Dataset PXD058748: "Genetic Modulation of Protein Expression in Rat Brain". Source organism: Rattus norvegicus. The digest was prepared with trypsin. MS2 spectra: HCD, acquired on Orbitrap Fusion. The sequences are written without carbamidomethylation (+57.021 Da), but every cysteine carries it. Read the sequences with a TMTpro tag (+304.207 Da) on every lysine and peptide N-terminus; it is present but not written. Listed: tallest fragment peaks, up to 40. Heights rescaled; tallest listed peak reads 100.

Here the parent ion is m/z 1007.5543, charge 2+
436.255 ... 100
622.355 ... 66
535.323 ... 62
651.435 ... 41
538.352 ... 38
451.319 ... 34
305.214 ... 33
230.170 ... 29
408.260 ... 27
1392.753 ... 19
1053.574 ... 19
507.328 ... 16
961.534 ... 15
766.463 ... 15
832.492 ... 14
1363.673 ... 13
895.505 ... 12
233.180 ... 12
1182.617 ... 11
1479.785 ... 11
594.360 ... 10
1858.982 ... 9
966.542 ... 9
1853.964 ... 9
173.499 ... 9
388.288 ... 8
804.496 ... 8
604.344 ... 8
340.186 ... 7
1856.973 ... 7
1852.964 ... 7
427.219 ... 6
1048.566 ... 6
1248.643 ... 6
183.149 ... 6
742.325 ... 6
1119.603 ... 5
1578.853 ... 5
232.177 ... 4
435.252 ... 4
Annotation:
mz,ion
451.319,y1 +K
538.352,y2 +S
651.435,y3 +L
766.463,y4 +D
895.505,y5 +E
966.542,y6 +A
1053.574,y7 +S
1182.617,y8 +E
1392.753,y10 +PI
1479.785,y11 +S
1578.853,y12 +V
436.255,b1 +M
535.323,b2 +V
622.355,b3 +S
832.492,b5 +PI
961.534,b6 +E
1048.566,b7 +S
1119.603,b8 +A
1248.643,b9 +E
1363.673,b10 +D
604.344,b3-H2O
408.260,a1
507.328,a2
594.360,a3
804.496,a5
340.186,internal PIE
427.219,internal SPIE
305.214,cleaved tag
Candidates: {"MVSPIESAEDLSK": "99%"}
Mass error: -0.4 ppm; Intensity explained: 85%; Taxon: Rattus norvegicus